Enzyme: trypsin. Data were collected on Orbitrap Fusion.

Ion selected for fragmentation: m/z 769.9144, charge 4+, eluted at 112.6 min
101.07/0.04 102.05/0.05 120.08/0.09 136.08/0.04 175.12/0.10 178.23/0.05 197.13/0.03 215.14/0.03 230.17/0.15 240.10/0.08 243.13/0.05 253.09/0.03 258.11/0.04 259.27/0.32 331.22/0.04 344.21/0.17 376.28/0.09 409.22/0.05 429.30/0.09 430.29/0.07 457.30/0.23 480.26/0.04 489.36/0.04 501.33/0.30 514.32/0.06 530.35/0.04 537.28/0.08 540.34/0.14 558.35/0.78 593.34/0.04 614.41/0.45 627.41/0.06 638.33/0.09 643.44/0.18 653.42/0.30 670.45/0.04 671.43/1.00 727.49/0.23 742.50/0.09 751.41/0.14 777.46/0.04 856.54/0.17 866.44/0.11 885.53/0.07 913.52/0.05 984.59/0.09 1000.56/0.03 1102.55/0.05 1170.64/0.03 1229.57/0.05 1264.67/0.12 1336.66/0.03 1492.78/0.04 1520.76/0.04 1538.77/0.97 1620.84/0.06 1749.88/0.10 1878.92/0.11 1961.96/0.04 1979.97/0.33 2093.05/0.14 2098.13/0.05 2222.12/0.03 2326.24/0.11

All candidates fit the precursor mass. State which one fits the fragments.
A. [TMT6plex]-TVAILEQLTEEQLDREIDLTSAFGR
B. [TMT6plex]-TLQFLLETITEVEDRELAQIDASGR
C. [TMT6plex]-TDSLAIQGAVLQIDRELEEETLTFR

Answer: A ([TMT6plex]-TVAILEQLTEEQLDREIDLTSAFGR). Totals of matched b and y ions: 21 for A, 2 for B and 2 for C.

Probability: 99%
Matched peaks:
614.41  b4
1979.97  y17
501.33  b3
727.49  b5
856.54  b6
230.17  intact tag
2093.05  y18
751.41  y7
1264.67  y11
2326.24  b18
1878.92  y16
866.44  y8
175.12  y1
1749.88  y15
120.08  Imm-F
984.59  b7
638.33  y6
537.28  y5
430.29  b2
1620.84  y14
102.05  Imm-E
2098.13  b16
1102.55  y19-NH3^2+
101.07  Imm-Q
1492.78  y13
331.22  b1
1961.96  y17-H2O